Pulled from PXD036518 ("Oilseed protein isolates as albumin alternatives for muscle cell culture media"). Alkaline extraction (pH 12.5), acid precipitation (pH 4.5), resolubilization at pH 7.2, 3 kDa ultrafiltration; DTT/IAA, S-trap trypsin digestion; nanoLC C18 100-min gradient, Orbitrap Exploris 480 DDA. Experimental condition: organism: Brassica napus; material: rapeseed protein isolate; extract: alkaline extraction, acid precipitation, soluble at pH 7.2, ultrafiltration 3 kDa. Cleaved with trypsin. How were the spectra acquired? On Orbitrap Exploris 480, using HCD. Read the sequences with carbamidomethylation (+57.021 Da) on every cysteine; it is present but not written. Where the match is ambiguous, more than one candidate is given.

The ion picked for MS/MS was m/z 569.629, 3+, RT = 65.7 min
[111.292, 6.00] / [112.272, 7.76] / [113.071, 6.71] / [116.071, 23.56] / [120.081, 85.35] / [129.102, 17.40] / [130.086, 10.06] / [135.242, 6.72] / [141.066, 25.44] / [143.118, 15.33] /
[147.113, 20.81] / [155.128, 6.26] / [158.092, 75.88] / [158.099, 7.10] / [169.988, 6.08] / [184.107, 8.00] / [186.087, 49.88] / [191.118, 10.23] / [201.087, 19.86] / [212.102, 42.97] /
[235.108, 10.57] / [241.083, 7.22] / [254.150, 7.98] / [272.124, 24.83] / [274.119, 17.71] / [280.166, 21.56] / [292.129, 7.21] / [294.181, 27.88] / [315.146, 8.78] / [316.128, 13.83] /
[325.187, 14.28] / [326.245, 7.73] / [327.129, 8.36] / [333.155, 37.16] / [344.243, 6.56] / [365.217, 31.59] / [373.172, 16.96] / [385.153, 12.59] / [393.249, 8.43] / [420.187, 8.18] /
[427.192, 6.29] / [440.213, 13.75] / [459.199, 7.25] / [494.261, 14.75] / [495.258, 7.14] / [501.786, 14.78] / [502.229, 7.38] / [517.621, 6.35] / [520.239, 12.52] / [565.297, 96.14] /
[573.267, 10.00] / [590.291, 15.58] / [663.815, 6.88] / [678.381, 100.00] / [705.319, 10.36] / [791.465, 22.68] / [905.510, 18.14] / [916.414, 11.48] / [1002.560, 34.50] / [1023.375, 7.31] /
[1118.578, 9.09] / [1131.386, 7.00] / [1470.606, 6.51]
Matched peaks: 147.113 y1 +K; 294.181 y2 +F; 365.217 y3 +A; 494.261 y4 +E; 565.297 y5 +A; 678.381 y6 +I; 791.465 y7 +I; 905.510 y8 +N; 1002.560 y9 +P; 501.786 y9(2+); 186.087 b2 +NA; 333.155 b3 +F; 420.187 b4 +S; 590.291 b6 +GI; 705.319 b7 +D; 916.414 b9 +PN; 129.102 y1-H2O; 130.086 y1-NH3; 315.146 b3-H2O; 316.128 b3-NH3; 459.199 b5-H2O; 573.267 b6-NH3; 158.092 a2; 184.107 internal PN-CO; 201.087 internal AE; 212.102 internal PN; 235.108 internal FS; 272.124 internal AEA; 274.119 internal FSG-H2O; 292.129 internal FSG; 325.187 internal PNI; 327.129 internal DPN; 373.172 internal SGID; 440.213 internal IDPN; 120.081 Imm-F
Peptide call: NAFSGIDPNIIAEAFK (99%)
Calculated monoisotopic mass: 1705.8675 Da; Share of listed intensity explained: 77%; Organism: Brassica napus; Neutral mass: 1705.865 Da; Residues whose order the peaks leave open: N1-A2, G5-I6